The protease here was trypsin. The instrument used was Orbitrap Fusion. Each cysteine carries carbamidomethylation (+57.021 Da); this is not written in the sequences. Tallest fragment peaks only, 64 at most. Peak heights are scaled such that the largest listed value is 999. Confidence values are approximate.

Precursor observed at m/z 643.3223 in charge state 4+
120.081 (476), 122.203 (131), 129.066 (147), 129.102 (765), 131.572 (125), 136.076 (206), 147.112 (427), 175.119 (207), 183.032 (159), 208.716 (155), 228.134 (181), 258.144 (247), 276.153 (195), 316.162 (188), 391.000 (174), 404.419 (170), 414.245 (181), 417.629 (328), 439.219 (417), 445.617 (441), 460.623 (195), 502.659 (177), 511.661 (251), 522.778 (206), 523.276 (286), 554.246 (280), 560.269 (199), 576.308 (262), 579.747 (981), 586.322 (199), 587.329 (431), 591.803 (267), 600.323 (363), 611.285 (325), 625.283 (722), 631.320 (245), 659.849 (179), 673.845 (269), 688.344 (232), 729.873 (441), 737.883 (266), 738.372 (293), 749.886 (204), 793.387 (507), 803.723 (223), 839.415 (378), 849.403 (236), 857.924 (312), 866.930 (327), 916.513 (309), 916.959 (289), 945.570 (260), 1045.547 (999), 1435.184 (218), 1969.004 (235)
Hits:
* KFRPELYQHFQQETIADYEK	0.99
Calculated monoisotopic mass: 2569.2601 Da; Error: -0.0 ppm; Intensity explained: 46%; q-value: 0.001; Precursor neutral mass: 2569.260 Da; Residues the ladder does not order: K1-H9, F10-Q11, Q12-E13
Peaks accounted for: 120.08 -> imm F, 129.10 -> y1-18, 136.08 -> imm Y, 147.11 -> y1, 258.14 -> y2-18, 276.15 -> y2, 439.22 -> y3, 522.78 -> b8-18^2, 523.28 -> b8-17^2, 554.25 -> y4, 591.80 -> b9-17^2, 600.32 -> b9^2, 625.28 -> y5, 737.88 -> b11^2, 738.37 -> y6, 839.42 -> y7, 857.92 -> b13-17^2, 916.51 -> b7-18, 916.96 -> b14^2, 1045.55 -> b8-17